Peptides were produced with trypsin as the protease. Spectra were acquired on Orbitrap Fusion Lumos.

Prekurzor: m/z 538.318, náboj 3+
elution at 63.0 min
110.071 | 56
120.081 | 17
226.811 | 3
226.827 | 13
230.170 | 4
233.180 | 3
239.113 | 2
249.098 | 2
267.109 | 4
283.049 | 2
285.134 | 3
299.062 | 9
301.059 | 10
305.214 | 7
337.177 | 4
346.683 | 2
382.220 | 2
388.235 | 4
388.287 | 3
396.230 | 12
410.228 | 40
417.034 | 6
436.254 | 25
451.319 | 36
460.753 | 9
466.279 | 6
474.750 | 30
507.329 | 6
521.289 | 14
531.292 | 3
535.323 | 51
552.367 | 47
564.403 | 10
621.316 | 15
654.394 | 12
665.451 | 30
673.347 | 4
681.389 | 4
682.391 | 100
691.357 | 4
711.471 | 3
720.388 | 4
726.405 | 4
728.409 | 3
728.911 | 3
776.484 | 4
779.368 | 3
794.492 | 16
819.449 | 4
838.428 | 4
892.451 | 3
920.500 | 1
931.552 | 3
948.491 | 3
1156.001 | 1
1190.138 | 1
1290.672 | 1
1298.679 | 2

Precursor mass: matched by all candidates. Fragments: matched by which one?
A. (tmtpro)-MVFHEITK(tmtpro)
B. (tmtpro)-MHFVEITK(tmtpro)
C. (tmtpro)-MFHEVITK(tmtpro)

Answer: A

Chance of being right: 0.99
Fragment annotation: b(3)+ at 682.391, H immonium at 110.071, b(2)+ at 535.323, y(2)+ at 552.367, b(4)++ at 410.228, y(1)+ at 451.319, b(5)++ at 474.750, y(3)+ at 665.451, b(1)+ at 436.254, F immonium at 120.081, y(4)+ at 794.492, a(3)+ at 654.394, whole tag at 305.214, a(2)+ at 507.329, y(5)++ at 466.279, b(4)+ at 819.449, y(4)-H2O+ at 776.484, int. HE at 267.109, b(5)+ at 948.491, b(6)++ at 531.292, y(5)+ at 931.552, int. FH at 285.134, int. HE-CO at 239.113, int. HE-H2O at 249.098, a(5)+ at 920.500